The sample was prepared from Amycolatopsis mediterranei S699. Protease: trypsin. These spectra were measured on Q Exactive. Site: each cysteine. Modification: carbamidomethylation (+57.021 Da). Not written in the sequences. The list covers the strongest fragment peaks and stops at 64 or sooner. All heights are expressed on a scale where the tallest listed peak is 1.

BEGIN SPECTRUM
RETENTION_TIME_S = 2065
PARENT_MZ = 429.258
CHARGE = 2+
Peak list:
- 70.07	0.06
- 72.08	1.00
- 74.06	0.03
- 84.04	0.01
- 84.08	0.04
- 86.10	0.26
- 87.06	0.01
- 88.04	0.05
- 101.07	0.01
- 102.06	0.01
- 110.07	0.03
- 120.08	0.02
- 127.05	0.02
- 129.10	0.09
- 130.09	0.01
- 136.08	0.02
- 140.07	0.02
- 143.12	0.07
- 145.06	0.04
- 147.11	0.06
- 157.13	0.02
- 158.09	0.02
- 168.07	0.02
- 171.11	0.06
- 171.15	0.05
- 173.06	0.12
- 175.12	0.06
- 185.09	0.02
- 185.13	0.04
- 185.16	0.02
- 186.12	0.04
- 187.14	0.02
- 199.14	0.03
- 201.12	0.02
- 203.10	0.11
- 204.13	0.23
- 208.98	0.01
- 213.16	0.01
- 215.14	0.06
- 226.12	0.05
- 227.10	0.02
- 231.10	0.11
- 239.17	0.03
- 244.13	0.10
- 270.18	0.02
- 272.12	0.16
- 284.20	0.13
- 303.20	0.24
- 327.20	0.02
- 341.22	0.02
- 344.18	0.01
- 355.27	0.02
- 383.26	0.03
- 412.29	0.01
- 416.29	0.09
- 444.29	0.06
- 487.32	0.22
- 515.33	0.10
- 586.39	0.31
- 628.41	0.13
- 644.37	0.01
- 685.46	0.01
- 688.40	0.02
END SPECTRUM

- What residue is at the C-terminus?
  The residue is lysine (K).

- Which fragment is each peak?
  72.08 V immonium
586.39 y6
86.10 L/I immonium
303.20 y3
204.13 y2
487.32 y5
272.12 b3
284.20 int VAI
173.06 b2
244.13 a3
416.29 y4
129.10 y1-H2O
143.12 int VA-CO
147.11 y1
171.11 int VA
171.15 int VV-CO
88.04 a1
185.13 int AI
145.06 a2
186.12 y2-H2O
84.08 K-NH3 immonium
383.26 int VVAI
199.14 int VV
185.16 int IV-CO
157.13 int AI-CO
341.22 int AIVG
327.20 int GVVA
270.18 int VVA
130.09 y1-NH3
213.16 int IV
685.46 y7

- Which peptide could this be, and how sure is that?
  1) DGVVAIVGK (prob. 99%)
Probable second peptide in the scan: TELAGIVR, charge 2, m/z 429.76; its peaks: y1 175.12, b2 231.10, b3 344.18, y4 444.29, y5 515.33, y6 628.41